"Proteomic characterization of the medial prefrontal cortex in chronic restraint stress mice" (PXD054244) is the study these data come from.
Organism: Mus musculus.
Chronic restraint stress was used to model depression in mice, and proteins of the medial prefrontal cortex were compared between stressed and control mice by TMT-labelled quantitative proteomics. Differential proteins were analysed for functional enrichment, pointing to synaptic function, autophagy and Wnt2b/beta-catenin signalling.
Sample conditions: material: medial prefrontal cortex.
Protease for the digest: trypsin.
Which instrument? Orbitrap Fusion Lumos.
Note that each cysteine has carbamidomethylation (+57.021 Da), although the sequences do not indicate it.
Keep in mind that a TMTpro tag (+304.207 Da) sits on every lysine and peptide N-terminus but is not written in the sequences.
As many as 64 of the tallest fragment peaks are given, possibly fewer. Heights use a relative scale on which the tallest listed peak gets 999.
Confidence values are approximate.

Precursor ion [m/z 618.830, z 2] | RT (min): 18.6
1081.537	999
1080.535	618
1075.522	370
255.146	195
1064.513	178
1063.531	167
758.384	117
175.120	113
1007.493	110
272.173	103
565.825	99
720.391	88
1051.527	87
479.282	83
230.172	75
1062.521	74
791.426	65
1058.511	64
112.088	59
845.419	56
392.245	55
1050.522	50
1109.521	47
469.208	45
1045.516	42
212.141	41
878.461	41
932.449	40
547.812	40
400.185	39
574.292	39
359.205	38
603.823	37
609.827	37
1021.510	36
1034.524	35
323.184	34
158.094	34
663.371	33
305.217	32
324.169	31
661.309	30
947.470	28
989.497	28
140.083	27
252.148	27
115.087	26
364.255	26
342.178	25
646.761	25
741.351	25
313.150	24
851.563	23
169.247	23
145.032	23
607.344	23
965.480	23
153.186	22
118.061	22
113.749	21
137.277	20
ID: SSPSGASSPR (99%)
Calculated mass: 1235.6431 Da
Matched intensity: 27%
Protein match: E3 ubiquitin-protein ligase MYCBP2 (Mycbp2, Q7TPH6)
Protein positions: 2904-2913
Observed mass: 1235.645 Da
Identified fragments:
Imm-R-NH3: 112.088
y1-NH3: 158.094
y1: 175.120
y2-NH3: 255.146
y2: 272.173
cleaved tag: 305.217
int. PSGA: 313.150
y3-NH3: 342.178
y3: 359.205
a1: 364.255
b1: 392.245
int. PSGAS: 400.185
b2: 479.282
y6: 574.292
parent-H2O++: 609.827
b4: 663.371
b5: 720.391
y8-NH3: 741.351
y8: 758.384
b6: 791.426
y9: 845.419
b7: 878.461
b8-H2O: 947.470
b8: 965.480